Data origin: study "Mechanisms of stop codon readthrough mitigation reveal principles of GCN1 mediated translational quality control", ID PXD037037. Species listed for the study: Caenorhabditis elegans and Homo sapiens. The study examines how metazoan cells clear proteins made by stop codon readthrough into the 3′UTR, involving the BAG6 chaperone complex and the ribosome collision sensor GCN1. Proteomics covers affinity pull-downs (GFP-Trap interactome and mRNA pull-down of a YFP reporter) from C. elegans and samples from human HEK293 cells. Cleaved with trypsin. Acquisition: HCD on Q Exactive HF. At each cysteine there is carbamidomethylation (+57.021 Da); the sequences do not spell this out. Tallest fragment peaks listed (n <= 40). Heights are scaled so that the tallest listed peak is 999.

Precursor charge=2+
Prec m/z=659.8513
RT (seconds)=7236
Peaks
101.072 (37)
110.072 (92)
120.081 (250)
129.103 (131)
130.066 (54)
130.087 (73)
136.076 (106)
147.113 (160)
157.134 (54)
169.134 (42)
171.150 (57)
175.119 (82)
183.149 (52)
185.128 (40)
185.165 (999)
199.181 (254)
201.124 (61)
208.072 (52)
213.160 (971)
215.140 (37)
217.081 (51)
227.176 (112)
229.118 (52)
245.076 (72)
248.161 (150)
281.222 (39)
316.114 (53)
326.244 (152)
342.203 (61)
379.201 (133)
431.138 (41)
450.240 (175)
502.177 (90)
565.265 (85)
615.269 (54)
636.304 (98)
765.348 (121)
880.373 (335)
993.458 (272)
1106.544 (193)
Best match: LVILDEADAMTK - 99%
Modifications: none
Chemical formula: C57H99N13O20S
Matched intensity: 81%
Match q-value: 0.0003
Source protein: Probable replication factor C subunit 5 (F44B9.8, P34429)
Residues: 139-150
Taxon: Caenorhabditis elegans
Assignments: 185.17 -> a2 | 213.16 -> b2 | 880.37 -> y8 | 993.46 -> y9 | 199.18 -> int(IL-CO) | 1106.54 -> y10 | 450.24 -> y4 | 147.11 -> y1 | 326.24 -> b3 | 248.16 -> y2 | 379.20 -> y3 | 129.10 -> y1-H2O | 765.35 -> y7 | 227.18 -> int(IL) | 636.30 -> y6 | 565.27 -> y5 | 130.09 -> y1-NH3 | 245.08 -> int(DE) | 201.12 -> int(LD-CO) | 342.20 -> int(ILD) | 316.11 -> int(DEA) | 229.12 -> int(LD) | 217.08 -> int(DE-CO) | 431.14 -> int(DEAD)